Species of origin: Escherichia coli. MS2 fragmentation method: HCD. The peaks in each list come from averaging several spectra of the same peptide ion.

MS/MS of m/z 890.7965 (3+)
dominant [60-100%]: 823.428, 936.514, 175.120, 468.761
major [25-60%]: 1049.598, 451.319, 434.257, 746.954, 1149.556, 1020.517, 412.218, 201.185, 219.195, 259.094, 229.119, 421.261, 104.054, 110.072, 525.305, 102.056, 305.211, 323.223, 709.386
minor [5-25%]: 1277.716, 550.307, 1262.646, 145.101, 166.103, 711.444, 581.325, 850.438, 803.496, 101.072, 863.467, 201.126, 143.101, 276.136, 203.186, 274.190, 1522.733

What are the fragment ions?
101.07: Q immonium, 102.06: E immonium, 104.05: M immonium, 175.12: y1+, 201.13: int. VE-CO, 229.12: int. VE, 259.09: int. EE, 274.19: y2+, 276.14: int. FQ, 305.21: cleaved tag, 421.26: y3+, 434.26: b1+, 550.31: y4+, 581.33: b2+, 709.39: b3+, 823.43: b4+, 936.51: b5+, 1020.52: y8+, 1049.60: b6+, 1149.56: y9+, 1262.65: y10+, 1277.72: b8+, 1522.73: y12+

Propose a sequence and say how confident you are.
(itraq8)-EFQNLLVEMLEENNIEFVR
Assignment confidence: 0.99

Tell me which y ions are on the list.
y1, y2, y3, y4, y8, y9, y10 and y12.

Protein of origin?
Trifunctional NAD biosynthesis/regulator protein NadR (nadR, P27278), residues 367 to 385.

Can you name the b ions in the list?
b1, b2, b3, b4, b5, b6 and b8.